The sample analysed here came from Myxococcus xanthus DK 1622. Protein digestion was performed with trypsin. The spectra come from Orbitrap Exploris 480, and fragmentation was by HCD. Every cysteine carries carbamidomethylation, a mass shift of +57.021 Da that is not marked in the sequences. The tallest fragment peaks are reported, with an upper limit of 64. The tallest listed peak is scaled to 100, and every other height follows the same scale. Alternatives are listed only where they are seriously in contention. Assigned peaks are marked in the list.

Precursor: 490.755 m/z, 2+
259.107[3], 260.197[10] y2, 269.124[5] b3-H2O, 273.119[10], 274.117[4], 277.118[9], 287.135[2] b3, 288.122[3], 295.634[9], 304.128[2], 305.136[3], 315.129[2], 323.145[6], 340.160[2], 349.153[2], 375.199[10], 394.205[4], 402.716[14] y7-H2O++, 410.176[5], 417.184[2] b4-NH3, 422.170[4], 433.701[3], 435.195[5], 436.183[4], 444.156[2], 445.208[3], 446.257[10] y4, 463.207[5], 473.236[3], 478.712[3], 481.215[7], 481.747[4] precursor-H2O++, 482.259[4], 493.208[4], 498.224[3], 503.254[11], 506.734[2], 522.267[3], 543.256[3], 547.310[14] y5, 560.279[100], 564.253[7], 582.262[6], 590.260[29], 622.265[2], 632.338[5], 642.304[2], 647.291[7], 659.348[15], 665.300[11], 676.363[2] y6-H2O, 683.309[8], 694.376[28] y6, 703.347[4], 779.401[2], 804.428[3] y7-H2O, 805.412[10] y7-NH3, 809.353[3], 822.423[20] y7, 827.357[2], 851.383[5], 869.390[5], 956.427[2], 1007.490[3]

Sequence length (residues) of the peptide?
9 residues in total.

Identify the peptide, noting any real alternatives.
GTQFTGELK
Conf.: 99%
Other possibilities: none close